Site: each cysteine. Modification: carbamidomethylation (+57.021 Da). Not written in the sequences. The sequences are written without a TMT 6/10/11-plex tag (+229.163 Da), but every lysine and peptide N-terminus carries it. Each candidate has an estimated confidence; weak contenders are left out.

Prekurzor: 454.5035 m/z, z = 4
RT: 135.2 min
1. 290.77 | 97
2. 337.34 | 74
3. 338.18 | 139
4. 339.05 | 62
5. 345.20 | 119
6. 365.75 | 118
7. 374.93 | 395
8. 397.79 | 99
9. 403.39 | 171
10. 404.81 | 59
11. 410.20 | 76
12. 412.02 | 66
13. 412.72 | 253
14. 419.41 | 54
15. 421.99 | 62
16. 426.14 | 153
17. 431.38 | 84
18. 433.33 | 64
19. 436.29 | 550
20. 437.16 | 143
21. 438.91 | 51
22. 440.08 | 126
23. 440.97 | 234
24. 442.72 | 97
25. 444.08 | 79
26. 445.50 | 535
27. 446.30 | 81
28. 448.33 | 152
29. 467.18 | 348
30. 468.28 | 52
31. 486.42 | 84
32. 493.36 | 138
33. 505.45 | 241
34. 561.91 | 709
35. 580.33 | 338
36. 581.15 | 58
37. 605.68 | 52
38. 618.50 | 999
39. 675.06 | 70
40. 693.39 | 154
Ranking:
* EDRLHELLIEYR	very strong
Formula: C78[13C]4H132N21[15N]O24; Monoisotopic mass: 1813.9889 Da; Cleavages seen: 7 of 11; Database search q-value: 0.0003; Protein match: Phospholipid-transporting ATPase (Atp11c, D3ZFC5); Protein positions: 712-723; Precursor neutral mass: 1813.985 Da; Residues the ladder does not order: D2-H5, Y11-R12
Matched peaks: 290.77 = y4^2+; 338.18 = y2; 374.93 = b7^3+; 412.72 = b8^3+; 440.97 = b5^2+; 467.18 = y3; 486.42 = y11^3+; 505.45 = b6^2+; 561.91 = b7^2+; 580.33 = y4; 581.15 = y4 isotope; 618.50 = b8^2+; 675.06 = b9^2+; 693.39 = y5

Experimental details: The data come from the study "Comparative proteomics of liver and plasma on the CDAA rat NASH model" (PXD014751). The sample comes from Rattus norvegicus. Rats were fed a choline-deficient L-amino acid-defined (CDAA) diet with cholesterol to induce NASH or a choline-supplemented (CSAA) control diet, and liver and plasma were profiled by TMT proteomics at 12 weeks to find fibrosis-predictive plasma biomarkers. Healthy and diseased animals were distributed equally across TMT plexes, and the results were integrated with liver RNA-Seq and histology. Sample details: strain: Han Wistar (RjHan:WI); time: 12 weeks on diet; diet: CDAA and CSAA animals mixed in one TMT plex. The sample was digested using trypsin. Measured on Orbitrap Fusion Lumos (CID). Expect fragment mass errors of up to 0.5 m/z.